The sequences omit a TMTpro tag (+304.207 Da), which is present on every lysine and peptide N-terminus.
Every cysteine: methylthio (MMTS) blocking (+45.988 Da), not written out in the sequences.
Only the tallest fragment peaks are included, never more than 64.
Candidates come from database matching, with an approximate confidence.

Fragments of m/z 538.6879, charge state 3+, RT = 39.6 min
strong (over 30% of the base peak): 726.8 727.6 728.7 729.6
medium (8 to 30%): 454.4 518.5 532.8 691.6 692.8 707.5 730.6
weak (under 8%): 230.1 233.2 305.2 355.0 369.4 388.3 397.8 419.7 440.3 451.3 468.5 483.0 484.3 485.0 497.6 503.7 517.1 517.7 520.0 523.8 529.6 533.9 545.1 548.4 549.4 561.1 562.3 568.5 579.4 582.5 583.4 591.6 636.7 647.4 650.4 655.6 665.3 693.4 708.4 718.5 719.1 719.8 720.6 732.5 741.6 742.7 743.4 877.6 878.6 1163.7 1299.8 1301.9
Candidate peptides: {"KGLGAQK": "fairly confident, 90%"}
PTMs: only the fixed ones; Molecular formula: C54[13C]21H131N13[15N]6O18; Monoisotopic mass: 1613.0446 Da; Share of listed intensity explained: 17%; Taxon: Homo sapiens; Precursor neutral mass: 1613.042 Da; Order not shown by the fragments: none
Ions assigned: 369.4 (b1²⁺), 397.8 (b2²⁺), 451.3 (y1), 454.4 (b3²⁺), 483.0 (b4²⁺), 518.5 (b5²⁺), 532.8 (precursor-H2O³⁺), 579.4 (y2), 582.5 (b6²⁺), 650.4 (y3), 707.5 (y4), 708.4 (y4 isotope), 877.6 (y6), 878.6 (y6 isotope)

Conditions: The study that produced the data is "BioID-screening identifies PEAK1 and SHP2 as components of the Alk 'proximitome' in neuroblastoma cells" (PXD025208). The biological material was derived from Homo sapiens. Experimental condition: strain: neuroblastoma cell line expressing inducible ALK-BirA*; material: cells; extract: streptavidin pull-down of biotinylated proteins. Digestion: trypsin. The mass spectrometer used was Orbitrap Fusion Lumos, with CID as the fragmentation method. MS2 resolution: low (0.5 m/z tolerance).